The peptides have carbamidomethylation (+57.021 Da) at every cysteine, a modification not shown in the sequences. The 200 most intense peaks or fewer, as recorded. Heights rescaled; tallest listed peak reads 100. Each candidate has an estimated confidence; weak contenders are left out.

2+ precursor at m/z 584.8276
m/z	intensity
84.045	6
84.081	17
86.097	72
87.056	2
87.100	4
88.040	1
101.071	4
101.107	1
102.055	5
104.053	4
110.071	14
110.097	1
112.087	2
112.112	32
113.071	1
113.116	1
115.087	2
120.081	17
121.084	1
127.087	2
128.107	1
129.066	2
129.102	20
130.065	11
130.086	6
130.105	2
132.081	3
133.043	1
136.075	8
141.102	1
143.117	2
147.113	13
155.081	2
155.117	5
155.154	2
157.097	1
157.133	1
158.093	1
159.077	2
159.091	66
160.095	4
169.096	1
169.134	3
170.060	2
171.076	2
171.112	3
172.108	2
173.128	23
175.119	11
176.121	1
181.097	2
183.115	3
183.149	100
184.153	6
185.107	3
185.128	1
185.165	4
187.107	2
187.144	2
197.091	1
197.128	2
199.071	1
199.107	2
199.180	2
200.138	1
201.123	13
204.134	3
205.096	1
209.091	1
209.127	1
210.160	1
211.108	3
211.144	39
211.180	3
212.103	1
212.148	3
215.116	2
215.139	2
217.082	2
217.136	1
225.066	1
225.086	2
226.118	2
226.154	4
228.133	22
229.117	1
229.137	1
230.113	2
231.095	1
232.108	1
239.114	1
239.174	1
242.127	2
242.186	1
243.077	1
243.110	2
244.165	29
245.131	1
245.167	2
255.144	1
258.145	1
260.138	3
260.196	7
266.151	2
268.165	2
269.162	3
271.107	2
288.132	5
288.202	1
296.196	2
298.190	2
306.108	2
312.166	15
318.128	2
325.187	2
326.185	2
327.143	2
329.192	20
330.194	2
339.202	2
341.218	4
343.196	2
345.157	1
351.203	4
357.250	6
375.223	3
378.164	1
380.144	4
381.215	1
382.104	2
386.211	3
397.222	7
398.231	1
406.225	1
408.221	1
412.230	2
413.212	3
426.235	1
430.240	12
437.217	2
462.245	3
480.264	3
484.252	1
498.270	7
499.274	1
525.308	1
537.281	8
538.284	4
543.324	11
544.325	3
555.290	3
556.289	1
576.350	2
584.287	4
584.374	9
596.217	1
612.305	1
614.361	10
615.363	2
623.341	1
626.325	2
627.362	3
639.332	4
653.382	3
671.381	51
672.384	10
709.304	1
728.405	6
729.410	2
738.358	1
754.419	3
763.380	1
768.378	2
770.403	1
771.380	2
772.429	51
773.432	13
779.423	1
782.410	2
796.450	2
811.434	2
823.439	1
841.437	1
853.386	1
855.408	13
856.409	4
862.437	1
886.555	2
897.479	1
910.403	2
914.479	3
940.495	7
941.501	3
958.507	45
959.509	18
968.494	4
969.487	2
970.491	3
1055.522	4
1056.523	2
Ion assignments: [(175.119, "y1+"), (329.192, "y3+"), (430.240, "y4+"), (543.324, "y5+"), (614.361, "y6+"), (671.381, "y7+"), (772.429, "y8+"), (958.507, "y9+"), (211.144, "b2+"), (397.222, "b3+"), (498.270, "b4+"), (555.290, "b5+"), (626.325, "b6+"), (158.093, "y1-NH3+"), (215.116, "y2-NH3+"), (312.166, "y3-NH3+"), (412.230, "y4-H2O+"), (413.212, "y4-NH3+"), (525.308, "y5-H2O+"), (754.419, "y8-H2O+"), (940.495, "y9-H2O+"), (480.264, "b4-H2O+"), (537.281, "b5-H2O+"), (183.149, "a2+"), (101.071, "GA-CO internal"), (127.087, "PG-CO internal"), (129.066, "GA internal"), (155.081, "PG internal"), (157.133, "AL-CO internal"), (159.077, "TG internal"), (171.112, "TP-CO internal"), (181.097, "TP-H2O internal"), (185.128, "AL internal"), (187.144, "LT-CO internal"), (197.128, "LT-H2O internal"), (199.107, "TP internal"), (212.103, "TGA-H2O internal"), (215.139, "LT internal"), (230.113, "TGA internal"), (260.138, "WT-CO internal"), (288.132, "WT internal"), (327.143, "WTG-H2O internal"), (343.196, "TGAL internal"), (345.157, "WTG internal"), (86.097, "immonium L/I"), (112.087, "immonium R-NH3"), (159.091, "immonium W"), (87.100, "immonium L/I isotope"), (160.095, "immonium W isotope"), (176.121, "y1+ isotope"), (184.153, "a2+ isotope"), (212.148, "b2+ isotope"), (330.194, "y3+ isotope"), (499.274, "b4+ isotope"), (538.284, "b5-H2O+ isotope"), (544.325, "y5+ isotope"), (556.289, "b5+ isotope"), (615.363, "y6+ isotope"), (672.384, "y7+ isotope"), (773.432, "y8+ isotope"), (941.501, "y9-H2O+ isotope"), (959.509, "y9+ isotope")]
Best match: [+26.0157]-ALWTGALTPGR 85%
Modified residues: an acetaldehyde adduct on the N-terminus
Calculated monoisotopic mass: 1167.6400 Da
Mass error: +0.5 ppm
Matched intensity: 58%

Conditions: The proteins had been digested by trypsin.